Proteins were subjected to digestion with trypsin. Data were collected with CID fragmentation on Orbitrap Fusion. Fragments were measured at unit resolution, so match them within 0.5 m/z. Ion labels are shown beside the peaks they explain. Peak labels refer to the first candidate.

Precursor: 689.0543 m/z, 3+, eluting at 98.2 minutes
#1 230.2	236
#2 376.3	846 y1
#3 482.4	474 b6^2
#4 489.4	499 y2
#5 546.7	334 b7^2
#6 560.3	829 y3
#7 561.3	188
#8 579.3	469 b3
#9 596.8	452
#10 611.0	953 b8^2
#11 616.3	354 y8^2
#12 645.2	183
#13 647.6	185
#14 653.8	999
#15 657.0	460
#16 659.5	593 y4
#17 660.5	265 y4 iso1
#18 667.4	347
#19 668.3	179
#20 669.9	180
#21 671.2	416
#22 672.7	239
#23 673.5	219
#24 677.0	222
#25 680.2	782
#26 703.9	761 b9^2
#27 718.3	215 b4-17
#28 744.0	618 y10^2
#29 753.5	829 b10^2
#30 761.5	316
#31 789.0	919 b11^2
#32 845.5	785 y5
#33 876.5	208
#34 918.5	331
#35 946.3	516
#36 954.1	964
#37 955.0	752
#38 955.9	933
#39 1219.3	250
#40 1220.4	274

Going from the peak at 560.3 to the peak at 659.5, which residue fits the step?
The gap is 99.2, which matches valine (V), residue mass 99.1.

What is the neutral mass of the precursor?
2064.141 Da, found by subtracting 1.00728 from the m/z and multiplying the difference by 3.

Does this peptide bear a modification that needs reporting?
Yes, the peptide has a TMT 6/10/11-plex tag on the N-terminus and a TMT 6/10/11-plex tag on K13.

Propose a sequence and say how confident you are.
[TMT6plex]-AYDRVEQEWVAIK[TMT6plex]
Confidence: 99%